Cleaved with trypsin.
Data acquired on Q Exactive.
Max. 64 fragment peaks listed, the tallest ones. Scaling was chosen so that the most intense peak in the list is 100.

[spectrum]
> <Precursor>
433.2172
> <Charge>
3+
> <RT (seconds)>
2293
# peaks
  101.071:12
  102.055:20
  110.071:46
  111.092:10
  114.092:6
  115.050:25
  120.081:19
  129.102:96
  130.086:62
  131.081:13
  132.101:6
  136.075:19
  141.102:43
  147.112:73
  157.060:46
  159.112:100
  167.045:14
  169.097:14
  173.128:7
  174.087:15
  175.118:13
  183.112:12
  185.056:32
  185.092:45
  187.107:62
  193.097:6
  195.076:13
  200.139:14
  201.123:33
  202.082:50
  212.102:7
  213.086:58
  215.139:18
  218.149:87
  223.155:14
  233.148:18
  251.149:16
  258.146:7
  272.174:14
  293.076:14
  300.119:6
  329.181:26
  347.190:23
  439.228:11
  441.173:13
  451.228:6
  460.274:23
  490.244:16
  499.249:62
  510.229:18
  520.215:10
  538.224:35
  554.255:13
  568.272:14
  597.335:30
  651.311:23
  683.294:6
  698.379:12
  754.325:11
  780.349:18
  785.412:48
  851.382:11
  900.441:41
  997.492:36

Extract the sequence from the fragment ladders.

Converting the precursor at m/z 433.2172 (3+) to neutral mass gives 1296.630 Da.

y-ion ladder, read starting at the C-terminus, from H2O plus a proton (19.018):
y1 147.112: +128.094 = K
y2 218.149: +71.037 = A
y3 347.190: +129.041 = E
y4 460.274: +113.084 = L/I
y5 597.335: +137.061 = H
y6 698.379: +101.044 = T
y7 785.412: +87.033 = S
y8 900.441: +115.029 = D
y9 997.492: +97.051 = P
Remainder from the last y ion to MH+: 300.15 = a gap of unknown composition

Partial sequence: [300.15]PDSTHLEAK. L = Leu or Ile.

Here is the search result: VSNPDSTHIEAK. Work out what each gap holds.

300.15: VSN, 300.143 by calculation
Whole peptide: calculated 1296.631 Da, measured 1296.630.

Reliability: 0.99
Labelled peaks: 159.112 -> a2, 129.102 -> y1-H2O, 218.149 -> y2, 147.112 -> y1, 130.086 -> y1-NH3, 499.249 -> y9++, 187.107 -> b2, 213.086 -> int PD, 202.082 -> int SN, 785.412 -> y7, 110.071 -> imm. H, 185.092 -> int PD-CO, 900.441 -> y8, 997.492 -> y9, 538.224 -> int PDSTH, 201.123 -> y2-NH3, 597.335 -> y5, 329.181 -> y3-H2O, 347.190 -> y3, 651.311 -> int PDSTHI, 460.274 -> y4, 102.055 -> imm. E, 490.244 -> y9-H2O++, 251.149 -> int HI, 174.087 -> int SN-CO, 169.097 -> b2-H2O, 200.139 -> y2-H2O, 223.155 -> int HI-CO, 441.173 -> int DSTH, 698.379 -> y6, 439.228 -> int STHI, 212.102 -> int NP, 683.294 -> b7-H2O, 300.119 -> int PDS, 451.228 -> int HIEA